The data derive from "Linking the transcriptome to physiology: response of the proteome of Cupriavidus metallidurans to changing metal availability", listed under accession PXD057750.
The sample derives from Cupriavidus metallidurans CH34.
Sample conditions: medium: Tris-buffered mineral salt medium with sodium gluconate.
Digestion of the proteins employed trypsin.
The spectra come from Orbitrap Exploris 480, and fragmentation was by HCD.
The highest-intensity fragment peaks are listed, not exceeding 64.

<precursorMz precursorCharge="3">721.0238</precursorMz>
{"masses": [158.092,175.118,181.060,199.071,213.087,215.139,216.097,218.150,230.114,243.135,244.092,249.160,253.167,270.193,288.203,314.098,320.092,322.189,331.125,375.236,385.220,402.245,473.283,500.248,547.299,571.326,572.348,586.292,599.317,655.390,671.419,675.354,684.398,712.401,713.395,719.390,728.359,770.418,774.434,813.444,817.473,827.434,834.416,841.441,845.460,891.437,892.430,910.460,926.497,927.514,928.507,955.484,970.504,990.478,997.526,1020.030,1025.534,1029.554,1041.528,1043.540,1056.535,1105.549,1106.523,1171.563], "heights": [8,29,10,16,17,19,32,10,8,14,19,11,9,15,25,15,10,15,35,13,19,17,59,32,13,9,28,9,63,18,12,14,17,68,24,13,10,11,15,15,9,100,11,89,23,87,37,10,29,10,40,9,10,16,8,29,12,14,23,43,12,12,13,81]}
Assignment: LRN(deam)DVLESQDVGDM(ox)VANLR
Confidence in the match: probable
Mods: deamidation on N3 and oxidation on M14; Elemental formula: C88H149N27O34S; Precursor mass error: +0.7 ppm; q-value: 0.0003; Source protein: Protein translocase subunit SecA (secA, Q1LIN6); Measured neutral mass: 2160.050 Da
Annotation: 158.092 = y(1)-NH3+, 175.118 = y(1)+, 215.139 = internal LE-CO, 216.097 = internal SQ, 243.135 = internal LE, 244.092 = internal QD, 253.167 = b(2)-NH3+, 270.193 = b(2)+, 288.203 = y(2)+, 320.092 = internal GDM(ox), 331.125 = internal SQD, 385.220 = b(3)+, 402.245 = y(3)+, 473.283 = y(4)+, 500.248 = b(4)+, 571.326 = a(5)+, 572.348 = y(5)+, 599.317 = b(5)+, 655.390 = y(6)-CH4SO+, 712.401 = b(6)+, 719.390 = y(6)+, 770.418 = y(7)-CH4SO+, 813.444 = a(7)+, 827.434 = y(8)-CH4SO+, 834.416 = y(7)+, 841.441 = b(7)+, 891.437 = y(8)+, 910.460 = b(8)-H2O+, 1041.528 = y(10)-CH4SO+, 1056.535 = b(9)+, 1171.563 = b(10)+